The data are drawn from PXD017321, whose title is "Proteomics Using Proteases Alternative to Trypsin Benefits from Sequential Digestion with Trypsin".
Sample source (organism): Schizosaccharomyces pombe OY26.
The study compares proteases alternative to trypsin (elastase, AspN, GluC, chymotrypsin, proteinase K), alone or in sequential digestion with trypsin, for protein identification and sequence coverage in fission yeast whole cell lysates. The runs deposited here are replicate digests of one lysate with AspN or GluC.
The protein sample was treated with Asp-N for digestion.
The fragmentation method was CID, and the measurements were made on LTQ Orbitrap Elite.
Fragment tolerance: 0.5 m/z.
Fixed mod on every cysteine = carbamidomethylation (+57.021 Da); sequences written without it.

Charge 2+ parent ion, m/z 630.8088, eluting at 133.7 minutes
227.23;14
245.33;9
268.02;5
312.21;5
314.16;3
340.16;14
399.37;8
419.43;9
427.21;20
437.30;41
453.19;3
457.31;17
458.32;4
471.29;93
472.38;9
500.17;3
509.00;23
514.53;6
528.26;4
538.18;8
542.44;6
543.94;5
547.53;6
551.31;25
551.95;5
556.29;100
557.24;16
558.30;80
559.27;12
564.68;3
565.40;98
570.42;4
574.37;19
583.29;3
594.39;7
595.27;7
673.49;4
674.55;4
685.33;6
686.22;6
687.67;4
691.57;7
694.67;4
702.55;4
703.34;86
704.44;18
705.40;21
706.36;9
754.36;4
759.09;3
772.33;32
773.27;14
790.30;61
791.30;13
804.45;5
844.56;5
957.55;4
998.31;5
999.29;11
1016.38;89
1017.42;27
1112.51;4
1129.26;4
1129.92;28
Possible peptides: {"(+42.01)-DQGNVFSPEIL": "80%"}
Identified fragments: 227.23 is y2-H2O, 245.33 is y2, 268.02 is b2-H2O, 453.19 is y4-H2O, 457.31 is b4, 458.32 is b4 M+1, 471.29 is y4, 472.38 is y4 M+1, 528.26 is a5, 538.18 is b5-H2O, 556.29 is b5, 557.24 is b5 M+1, 558.30 is y5, 559.27 is y5 M+1, 685.33 is b6-H2O, 703.34 is b6, 704.44 is b6 M+1, 705.40 is y6, 706.36 is y6 M+1, 772.33 is b7-H2O, 790.30 is b7, 791.30 is b7 M+1, 804.45 is y7, 957.55 is y9-H2O, 1016.38 is b9, 1017.42 is b9 M+1, 1112.51 is b10-NH3